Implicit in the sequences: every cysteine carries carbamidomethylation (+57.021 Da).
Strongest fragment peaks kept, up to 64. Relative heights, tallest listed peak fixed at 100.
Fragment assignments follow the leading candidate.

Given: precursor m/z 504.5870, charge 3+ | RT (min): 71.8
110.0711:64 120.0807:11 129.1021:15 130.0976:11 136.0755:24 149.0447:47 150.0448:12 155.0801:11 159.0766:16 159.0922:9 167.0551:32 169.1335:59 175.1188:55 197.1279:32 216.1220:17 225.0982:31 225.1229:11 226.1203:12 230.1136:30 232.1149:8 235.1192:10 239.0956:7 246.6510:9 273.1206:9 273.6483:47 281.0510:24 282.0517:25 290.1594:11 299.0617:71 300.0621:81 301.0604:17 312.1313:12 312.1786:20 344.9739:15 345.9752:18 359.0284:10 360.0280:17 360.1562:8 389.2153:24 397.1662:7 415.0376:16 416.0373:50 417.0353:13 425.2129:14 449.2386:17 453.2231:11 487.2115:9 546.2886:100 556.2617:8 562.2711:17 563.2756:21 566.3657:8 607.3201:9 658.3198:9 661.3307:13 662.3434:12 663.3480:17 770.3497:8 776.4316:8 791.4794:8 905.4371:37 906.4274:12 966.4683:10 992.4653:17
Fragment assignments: y1 at 175.1188 | y2 at 312.1786 | y3 at 449.2386 | y3++ at 225.1229 | y4 at 546.2886 | y4++ at 273.6483 | y7 at 905.4371 | y7++ at 453.2231 | y8 at 992.4653 | y11++ at 658.3198 | b2 at 197.1279 | b6 at 607.3201 | b9 at 966.4683 | y9-H2O++ at 556.2617 | a2 at 169.1335 | int(SHS) at 312.1313 | int(PFD) at 360.1562 | imm. H at 110.0711 | imm. F at 120.0807
Rank 1: PVVSHSPFDPHHR (very high)
PTMs: none | Chemical formula: C68H98N22O18 | Calculated mass: 1510.7429 Da | Precursor mass error: -2.5 ppm | Matched intensity: 39% | Cleavages seen: 7 of 12 | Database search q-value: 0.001 | Protein: Nuclear receptor corepressor 1 (Ncor1, Q5RIM6) | Organism: Mus musculus | Observed mass: 1510.739 Da | Peptide ends: one end was not made by the enzyme | Order taken from the database: P1-V2, V3-H5, P7-D9

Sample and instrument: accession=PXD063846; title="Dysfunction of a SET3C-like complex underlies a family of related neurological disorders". The sample derives from Mus musculus. Experimental condition: strain: Flp-In T-REx 293; material: cells; genotype: TBLR1 knockout; treatment: bait: wild-type TBLR1-mCherry. For digestion, trypsin was used. The data were collected using HCD fragmentation.